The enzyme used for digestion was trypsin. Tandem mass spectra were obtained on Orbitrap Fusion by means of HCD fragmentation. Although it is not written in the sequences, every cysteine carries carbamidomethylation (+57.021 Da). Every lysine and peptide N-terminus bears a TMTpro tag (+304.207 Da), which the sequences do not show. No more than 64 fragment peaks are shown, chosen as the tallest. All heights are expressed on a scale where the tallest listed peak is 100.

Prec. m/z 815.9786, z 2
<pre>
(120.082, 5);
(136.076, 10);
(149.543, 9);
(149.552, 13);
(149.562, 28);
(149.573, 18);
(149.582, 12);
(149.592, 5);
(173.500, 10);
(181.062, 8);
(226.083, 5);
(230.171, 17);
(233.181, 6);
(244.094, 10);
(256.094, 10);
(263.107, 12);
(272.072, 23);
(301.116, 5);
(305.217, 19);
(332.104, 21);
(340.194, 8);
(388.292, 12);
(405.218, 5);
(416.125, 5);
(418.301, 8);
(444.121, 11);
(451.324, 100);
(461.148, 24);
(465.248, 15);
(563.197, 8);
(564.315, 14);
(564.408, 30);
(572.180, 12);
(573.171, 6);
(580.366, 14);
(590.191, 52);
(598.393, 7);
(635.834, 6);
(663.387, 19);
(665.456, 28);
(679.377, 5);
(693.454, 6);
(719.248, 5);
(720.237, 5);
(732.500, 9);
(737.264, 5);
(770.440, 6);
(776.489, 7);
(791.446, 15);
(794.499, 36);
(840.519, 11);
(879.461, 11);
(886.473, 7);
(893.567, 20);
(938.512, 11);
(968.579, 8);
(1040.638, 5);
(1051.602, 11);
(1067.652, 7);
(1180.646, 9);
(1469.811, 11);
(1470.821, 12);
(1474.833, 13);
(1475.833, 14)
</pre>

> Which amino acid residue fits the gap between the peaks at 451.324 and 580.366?
Between the peaks lies a gap of 129.042, matching glutamate (E), for which the residue mass is 129.043.

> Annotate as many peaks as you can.
451.32,y1
305.22,cleaved tag
663.39,b3
465.25,b1
791.45,b4
580.37,y2
564.32,b2
938.51,b5
840.52,y4
1051.60,b6
1180.65,b7
968.58,y5
1067.65,y6
693.45,y3
120.08,F immonium

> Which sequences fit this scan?
1. CVVQFLEK 99%